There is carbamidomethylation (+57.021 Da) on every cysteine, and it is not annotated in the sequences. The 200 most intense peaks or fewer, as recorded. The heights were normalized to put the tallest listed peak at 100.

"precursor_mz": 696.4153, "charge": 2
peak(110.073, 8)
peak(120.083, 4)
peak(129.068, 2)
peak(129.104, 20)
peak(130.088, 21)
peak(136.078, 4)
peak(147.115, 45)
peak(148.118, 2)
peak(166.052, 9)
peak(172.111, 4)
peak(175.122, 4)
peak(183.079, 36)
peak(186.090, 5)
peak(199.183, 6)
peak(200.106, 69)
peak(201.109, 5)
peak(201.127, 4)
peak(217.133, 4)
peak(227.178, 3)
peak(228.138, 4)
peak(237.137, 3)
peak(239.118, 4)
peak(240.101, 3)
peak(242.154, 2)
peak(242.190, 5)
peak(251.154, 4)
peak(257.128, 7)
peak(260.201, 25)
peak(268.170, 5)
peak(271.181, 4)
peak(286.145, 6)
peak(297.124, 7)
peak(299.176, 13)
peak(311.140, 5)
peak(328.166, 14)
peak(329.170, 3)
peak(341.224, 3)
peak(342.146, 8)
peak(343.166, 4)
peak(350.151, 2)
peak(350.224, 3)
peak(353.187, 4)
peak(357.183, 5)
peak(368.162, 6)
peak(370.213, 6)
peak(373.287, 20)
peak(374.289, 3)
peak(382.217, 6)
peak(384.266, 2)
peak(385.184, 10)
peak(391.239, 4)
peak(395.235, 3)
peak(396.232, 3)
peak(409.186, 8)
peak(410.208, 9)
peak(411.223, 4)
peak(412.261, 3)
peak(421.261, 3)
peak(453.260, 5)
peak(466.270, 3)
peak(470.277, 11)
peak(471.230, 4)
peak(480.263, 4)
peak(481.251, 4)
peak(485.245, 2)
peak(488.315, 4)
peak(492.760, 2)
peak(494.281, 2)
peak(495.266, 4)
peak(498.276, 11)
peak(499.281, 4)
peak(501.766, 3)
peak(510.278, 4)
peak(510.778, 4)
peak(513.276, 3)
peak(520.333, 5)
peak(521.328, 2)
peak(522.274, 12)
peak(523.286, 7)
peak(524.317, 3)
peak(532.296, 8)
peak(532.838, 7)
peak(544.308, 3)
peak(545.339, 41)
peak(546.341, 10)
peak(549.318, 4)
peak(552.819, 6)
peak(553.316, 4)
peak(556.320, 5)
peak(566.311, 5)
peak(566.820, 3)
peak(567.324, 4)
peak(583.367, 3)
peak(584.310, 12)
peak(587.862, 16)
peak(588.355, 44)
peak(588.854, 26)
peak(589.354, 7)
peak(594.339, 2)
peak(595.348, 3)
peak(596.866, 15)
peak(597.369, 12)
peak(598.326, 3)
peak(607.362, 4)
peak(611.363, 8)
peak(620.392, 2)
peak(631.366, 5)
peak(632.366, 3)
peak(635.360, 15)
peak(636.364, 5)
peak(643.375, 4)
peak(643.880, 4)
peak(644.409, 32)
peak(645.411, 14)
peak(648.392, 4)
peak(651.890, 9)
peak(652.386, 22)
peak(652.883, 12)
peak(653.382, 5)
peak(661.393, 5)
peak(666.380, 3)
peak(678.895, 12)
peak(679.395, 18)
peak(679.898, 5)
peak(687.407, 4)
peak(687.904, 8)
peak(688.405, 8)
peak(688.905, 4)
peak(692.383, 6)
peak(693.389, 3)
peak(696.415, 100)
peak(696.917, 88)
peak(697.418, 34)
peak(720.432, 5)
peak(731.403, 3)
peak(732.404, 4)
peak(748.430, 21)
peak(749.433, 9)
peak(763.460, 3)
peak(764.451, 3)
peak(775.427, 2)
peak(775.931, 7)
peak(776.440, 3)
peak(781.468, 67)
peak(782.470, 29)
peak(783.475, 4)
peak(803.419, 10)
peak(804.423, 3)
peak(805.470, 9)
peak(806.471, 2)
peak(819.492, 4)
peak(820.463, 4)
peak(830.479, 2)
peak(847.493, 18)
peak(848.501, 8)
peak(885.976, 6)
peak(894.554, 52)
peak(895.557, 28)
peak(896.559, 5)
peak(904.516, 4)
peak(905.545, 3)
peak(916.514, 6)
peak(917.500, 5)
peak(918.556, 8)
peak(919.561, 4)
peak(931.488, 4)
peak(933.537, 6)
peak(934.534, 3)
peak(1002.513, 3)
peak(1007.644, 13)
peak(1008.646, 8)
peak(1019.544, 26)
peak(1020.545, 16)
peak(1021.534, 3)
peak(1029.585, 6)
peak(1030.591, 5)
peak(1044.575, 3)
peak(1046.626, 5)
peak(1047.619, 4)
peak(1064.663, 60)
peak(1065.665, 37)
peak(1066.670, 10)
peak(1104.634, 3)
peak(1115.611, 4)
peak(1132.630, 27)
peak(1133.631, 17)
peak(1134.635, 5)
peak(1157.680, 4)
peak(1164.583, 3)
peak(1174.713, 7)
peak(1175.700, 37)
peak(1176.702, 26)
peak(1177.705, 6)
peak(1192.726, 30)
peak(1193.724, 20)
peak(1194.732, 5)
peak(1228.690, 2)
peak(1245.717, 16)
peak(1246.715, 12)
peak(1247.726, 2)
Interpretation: (+43.01)-RQGLLHVGDIIK
Confidence: 0.99
PTMs: carbamylation on the N-terminus
Elemental formula: C61H106N20O17
Precursor mass error: +8.3 ppm
Intensity explained: 67%
Protein match: Protein PALS2 (PALS2, Q9NZW5)
Taxon: Homo sapiens
Observed mass: 1390.816 Da
Stretches of unproven order: none
Ion assignments: 147.115 is y1 +K, 260.201 is y2 +I, 373.287 is y3 +I, 488.315 is y4 +D, 545.339 is y5 +G, 644.409 is y6 +V, 781.468 is y7 +H, 391.239 is y7²⁺, 894.554 is y8 +L, 1007.644 is y9 +L, 1064.663 is y10 +G, 532.838 is y10²⁺, 1192.726 is y11 +Q, 596.866 is y11²⁺, 611.363 is b5, 748.430 is b6 +H, 847.493 is b7 +V, 904.516 is b8 +G, 1019.544 is b9 +D, 510.278 is b9²⁺, 1132.630 is b10 +I, 566.820 is b10²⁺, 1245.717 is b11 +I, 129.104 is y1-H2O, 130.088 is y1-NH3, 242.190 is y2-H2O, 763.460 is y7-H2O, 764.451 is y7-NH3, 524.317 is y10-NH3²⁺, 1174.713 is y11-H2O, 1175.700 is y11-NH3, 587.862 is y11-H2O²⁺, 588.355 is y11-NH3²⁺, 481.251 is b4-NH3, 594.339 is b5-NH3, 731.403 is b6-NH3, 830.479 is b7-NH3, 1002.513 is b9-NH3, 501.766 is b9-NH3²⁺, 1115.611 is b10-NH3, 1228.690 is b11-NH3, 720.432 is a6, 687.407 is p-H2O²⁺, 687.904 is p-NH3²⁺, 696.415 is p²⁺, 186.090 is internal-QG, 199.183 is internal-LL-CO, 227.178 is internal-LL, 237.137 is internal-HV, 251.154 is internal-LH, 286.145 is internal-GDI, 299.176 is internal-QGL, 350.224 is internal-LHV, 409.186 is internal-HVGD, 412.261 is internal-QGLL, 421.261 is internal-GLLH, 110.073 is H immonium, 148.118 is y1 M+1, 374.289 is y3 M+1, 510.778 is b9²⁺ M+1, 546.341 is y5 M+1, 567.324 is b10²⁺ M+1, 588.854 is y11-NH3²⁺ M+1, 589.354 is y11-NH3²⁺ M+2, 597.369 is y11²⁺ M+1, 645.411 is y6 M+1, 688.405 is p-NH3²⁺ M+1, 688.905 is p-NH3²⁺ M+2, 696.917 is p²⁺ M+1, 697.418 is p²⁺ M+2, 749.433 is b6 M+1, 782.470 is y7 M+1, 783.475 is y7 M+2, 848.501 is b7 M+1, 895.557 is y8 M+1, 896.559 is y8 M+2, 1008.646 is y9 M+1, 1020.545 is b9 M+1, 1065.665 is y10 M+1, 1066.670 is y10 M+2, 1133.631 is b10 M+1, 1134.635 is b10 M+2, 1176.702 is y11-NH3 M+1, 1177.705 is y11-NH3 M+2, 1193.724 is y11 M+1, 1194.732 is y11 M+2, 1246.715 is b11 M+1, 1247.726 is b11 M+2

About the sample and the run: This sample is of Homo sapiens origin. Ions fragmented via HCD.